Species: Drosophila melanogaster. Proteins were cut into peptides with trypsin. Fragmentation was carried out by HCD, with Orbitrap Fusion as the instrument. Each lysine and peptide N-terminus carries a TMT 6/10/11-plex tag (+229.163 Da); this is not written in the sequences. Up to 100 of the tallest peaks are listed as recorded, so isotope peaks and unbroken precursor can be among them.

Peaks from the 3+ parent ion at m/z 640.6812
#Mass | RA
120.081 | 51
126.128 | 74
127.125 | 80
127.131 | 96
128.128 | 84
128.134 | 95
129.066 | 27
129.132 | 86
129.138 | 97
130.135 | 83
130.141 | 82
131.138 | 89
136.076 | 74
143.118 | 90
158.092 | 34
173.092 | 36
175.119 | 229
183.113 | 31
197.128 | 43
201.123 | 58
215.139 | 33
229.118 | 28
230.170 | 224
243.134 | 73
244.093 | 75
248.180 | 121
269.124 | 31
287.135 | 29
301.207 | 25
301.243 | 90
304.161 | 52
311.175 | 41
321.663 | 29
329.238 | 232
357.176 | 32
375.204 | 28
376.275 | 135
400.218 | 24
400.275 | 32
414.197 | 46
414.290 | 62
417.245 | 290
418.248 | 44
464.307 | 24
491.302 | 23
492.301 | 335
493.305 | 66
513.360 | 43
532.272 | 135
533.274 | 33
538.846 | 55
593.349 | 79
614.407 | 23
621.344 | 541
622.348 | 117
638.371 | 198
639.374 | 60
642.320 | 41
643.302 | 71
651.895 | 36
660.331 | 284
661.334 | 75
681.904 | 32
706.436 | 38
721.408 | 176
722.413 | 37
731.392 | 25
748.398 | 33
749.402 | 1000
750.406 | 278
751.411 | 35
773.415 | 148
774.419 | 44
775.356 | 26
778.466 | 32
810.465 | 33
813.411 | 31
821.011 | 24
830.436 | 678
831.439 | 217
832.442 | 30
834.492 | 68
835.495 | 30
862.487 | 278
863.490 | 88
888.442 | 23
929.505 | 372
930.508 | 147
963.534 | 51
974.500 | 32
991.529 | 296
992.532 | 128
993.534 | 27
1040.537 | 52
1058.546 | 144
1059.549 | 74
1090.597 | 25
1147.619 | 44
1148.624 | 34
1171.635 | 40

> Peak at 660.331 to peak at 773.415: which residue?
The spacing comes out at 113.084. That corresponds to leucine or isoleucine (L/I), residue mass 113.084.

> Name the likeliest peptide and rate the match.
1. VYEQLEVGIQDLER (confident, 99%)

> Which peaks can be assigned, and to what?
126.128: reporter, 127.125: reporter, 127.131: reporter, 128.128: reporter, 128.134: reporter, 129.132: reporter, 129.138: reporter, 130.135: reporter, 130.141: reporter, 131.138: reporter, 136.076: imm. Y, 158.092: y1-NH3, 175.119: y1, 201.123: int(EV-CO), 215.139: int(LE-CO), 229.118: int(EV), 230.170: whole tag, 243.134: int(LE), 244.093: int(QD), 287.135: y2-NH3, 301.243: a1, 304.161: y2, 321.663: y5-H2O^2, 329.238: b1, 357.176: int(IQD), 400.218: y3-NH3, 414.197: int(GIQD), 417.245: y3, 418.248: y3 M+1, 464.307: a2, 492.301: b2, 493.305: b2 M+1, 532.272: y4, 533.274: y4 M+1, 593.349: a3, 621.344: b3, 622.348: b3 M+1, 642.320: y5-H2O, 643.302: y5-NH3, 660.331: y5, 661.334: y5 M+1, 721.408: a4, 722.413: a4 M+1, 731.392: b4-H2O, 749.402: b4, 750.406: b4 M+1, 751.411: b4 M+2, 773.415: y6, 774.419: y6 M+1, 813.411: y7-NH3, 830.436: y7, 831.439: y7 M+1, 832.442: y7 M+2, 834.492: a5, 835.495: a5 M+1, 862.487: b5, 863.490: b5 M+1, 929.505: y8, 930.508: y8 M+1, 963.534: a6, 974.500: b6-NH3, 991.529: b6, 992.532: b6 M+1, 993.534: b6 M+2, 1040.537: y9-H2O, 1058.546: y9, 1059.549: y9 M+1, 1090.597: b7, 1147.619: b8, 1148.624: b8 M+1, 1171.635: y10

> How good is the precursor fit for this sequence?
The calculated m/z comes out at 640.6807, for an error of +0.8 ppm.

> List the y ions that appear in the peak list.
y1, y2, y3, y4, y5, y6, y7, y8, y9 and y10.